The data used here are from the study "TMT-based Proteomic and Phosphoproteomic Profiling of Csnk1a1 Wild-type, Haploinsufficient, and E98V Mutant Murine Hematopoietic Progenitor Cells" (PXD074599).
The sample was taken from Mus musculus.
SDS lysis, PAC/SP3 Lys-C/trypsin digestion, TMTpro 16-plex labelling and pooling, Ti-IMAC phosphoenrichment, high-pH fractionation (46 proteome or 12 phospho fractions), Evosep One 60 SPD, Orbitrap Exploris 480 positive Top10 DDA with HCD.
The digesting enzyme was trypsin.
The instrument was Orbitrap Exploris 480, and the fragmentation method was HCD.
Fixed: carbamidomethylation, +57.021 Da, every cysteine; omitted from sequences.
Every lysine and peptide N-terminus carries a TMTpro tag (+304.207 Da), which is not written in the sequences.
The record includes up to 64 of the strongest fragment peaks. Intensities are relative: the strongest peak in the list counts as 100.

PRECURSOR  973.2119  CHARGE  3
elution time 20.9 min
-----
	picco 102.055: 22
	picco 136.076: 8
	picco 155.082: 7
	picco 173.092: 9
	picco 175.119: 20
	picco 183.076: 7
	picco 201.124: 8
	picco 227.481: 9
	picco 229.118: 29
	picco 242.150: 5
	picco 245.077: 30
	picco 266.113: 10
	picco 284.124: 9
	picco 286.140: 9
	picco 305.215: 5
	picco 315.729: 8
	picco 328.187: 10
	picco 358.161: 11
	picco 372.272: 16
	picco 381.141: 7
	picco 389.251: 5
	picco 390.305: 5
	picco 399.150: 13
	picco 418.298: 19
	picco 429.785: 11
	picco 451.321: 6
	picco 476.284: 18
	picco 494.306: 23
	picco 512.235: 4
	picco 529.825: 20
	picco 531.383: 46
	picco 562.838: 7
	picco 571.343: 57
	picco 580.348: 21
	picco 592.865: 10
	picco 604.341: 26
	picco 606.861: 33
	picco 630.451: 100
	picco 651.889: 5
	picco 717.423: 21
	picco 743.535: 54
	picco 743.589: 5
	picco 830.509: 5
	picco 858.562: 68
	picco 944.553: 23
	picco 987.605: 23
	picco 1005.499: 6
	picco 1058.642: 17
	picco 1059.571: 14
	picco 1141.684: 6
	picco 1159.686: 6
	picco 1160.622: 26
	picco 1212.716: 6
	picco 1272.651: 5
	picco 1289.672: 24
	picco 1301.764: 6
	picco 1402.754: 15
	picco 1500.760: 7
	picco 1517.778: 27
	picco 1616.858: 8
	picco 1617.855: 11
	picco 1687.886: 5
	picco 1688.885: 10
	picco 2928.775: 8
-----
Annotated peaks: y_1 +R = 175.119 | y_3 +TI = 389.251 | y_4 +S = 476.284 | y_5 +Q = 604.341 | y_6 +I = 717.423 | y_7 +L = 830.509 | y_8 +N = 944.553 | y_9 +D = 1059.571 | y_10 +T = 1160.622 | y_11 +E = 1289.672 | y_12 +L = 1402.754 | y_13 +D = 1517.778 | y_14 +V = 1616.858 | y_15 +A = 1687.886 | b_1 +I = 418.298 | b_2 +L = 531.383 | b_3 +V = 630.451 | b_4 +L = 743.535 | b_5 +D = 858.562 | b_6 +E = 987.605 | b_7 +A = 1058.642 | b_8 +T = 1159.686 | b_10 +AA = 1301.764 | y_11-17 = 1272.651 | y_13-17 = 1500.760 | b_8-18 = 1141.684 | b_9-18 = 1212.716 | a_1 = 390.305 | internal AT-18 = 155.082 | internal AT = 173.092 | internal LD-28 = 201.124 | internal LD = 229.118 | internal IQ = 242.150 | internal DE = 245.077 | internal AVD = 286.140 | internal VLD = 328.187 | internal LDE = 358.161 | immonium E = 102.055 | tag ion = 305.215 | y_14 isotope = 1617.855 | y_15 isotope = 1688.885
Assignment: ILVLDEATAAVDLETDNLIQSTIR
Reliability: 90%
Could also be: none
Mods: only the fixed ones | Chemical formula: C121[13C]7H218N30[15N]2O44 | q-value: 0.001 | Source protein: Multidrug resistance-associated protein 1 (Abcc1, O35379) | Organism: Mus musculus | Measured neutral mass: 2916.614 Da